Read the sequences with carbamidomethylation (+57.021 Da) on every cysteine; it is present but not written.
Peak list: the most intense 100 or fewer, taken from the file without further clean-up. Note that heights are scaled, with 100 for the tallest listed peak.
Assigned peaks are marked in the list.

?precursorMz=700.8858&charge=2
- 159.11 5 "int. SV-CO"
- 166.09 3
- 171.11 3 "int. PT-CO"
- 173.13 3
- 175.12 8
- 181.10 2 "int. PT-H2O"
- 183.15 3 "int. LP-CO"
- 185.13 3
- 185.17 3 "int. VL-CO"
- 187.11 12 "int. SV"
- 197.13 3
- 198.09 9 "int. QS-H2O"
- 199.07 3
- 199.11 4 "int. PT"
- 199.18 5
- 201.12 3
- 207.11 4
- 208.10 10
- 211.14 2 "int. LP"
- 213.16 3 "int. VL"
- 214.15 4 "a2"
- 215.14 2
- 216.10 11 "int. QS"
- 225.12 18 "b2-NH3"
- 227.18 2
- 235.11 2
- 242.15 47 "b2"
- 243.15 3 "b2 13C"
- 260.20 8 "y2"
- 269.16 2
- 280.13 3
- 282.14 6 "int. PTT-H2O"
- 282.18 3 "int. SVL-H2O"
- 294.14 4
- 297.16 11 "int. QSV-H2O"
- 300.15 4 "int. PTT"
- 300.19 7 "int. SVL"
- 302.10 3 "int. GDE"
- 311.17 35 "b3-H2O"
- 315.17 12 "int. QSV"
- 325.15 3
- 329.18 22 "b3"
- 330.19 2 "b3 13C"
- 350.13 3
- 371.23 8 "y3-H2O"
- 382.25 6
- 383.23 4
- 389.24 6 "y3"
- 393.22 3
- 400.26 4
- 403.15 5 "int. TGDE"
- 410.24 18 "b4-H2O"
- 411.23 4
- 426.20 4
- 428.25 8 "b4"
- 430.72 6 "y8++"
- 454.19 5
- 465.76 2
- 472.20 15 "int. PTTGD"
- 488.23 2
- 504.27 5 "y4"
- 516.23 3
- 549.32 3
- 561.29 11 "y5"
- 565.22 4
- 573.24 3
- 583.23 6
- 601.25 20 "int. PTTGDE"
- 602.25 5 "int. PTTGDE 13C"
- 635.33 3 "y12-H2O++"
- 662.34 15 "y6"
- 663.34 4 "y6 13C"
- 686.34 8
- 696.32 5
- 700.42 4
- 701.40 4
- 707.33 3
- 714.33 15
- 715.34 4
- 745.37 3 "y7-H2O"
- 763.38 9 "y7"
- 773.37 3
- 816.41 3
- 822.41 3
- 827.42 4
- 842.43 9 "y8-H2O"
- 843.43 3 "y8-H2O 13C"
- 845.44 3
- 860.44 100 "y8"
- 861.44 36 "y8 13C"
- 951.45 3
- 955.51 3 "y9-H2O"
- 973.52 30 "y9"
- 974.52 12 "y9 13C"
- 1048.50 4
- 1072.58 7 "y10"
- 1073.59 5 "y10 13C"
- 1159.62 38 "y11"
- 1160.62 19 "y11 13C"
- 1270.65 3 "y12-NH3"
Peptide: IQSVLPTTGDEIK
Conf.: almost certain, 99%
Other candidates: nothing close
Modifications: none
Precursor error: +0.8 ppm
Bond coverage: 10 of 12
Neutral mass: 1399.757 Da

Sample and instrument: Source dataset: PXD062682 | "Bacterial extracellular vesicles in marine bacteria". Sample details: organism: marine metagenome; setting: surface seawater, about 6 m depth, South Pacific Ocean. Proteolysis was carried out with trypsin. Acquisition details: instrument Q Exactive HF, fragmentation HCD.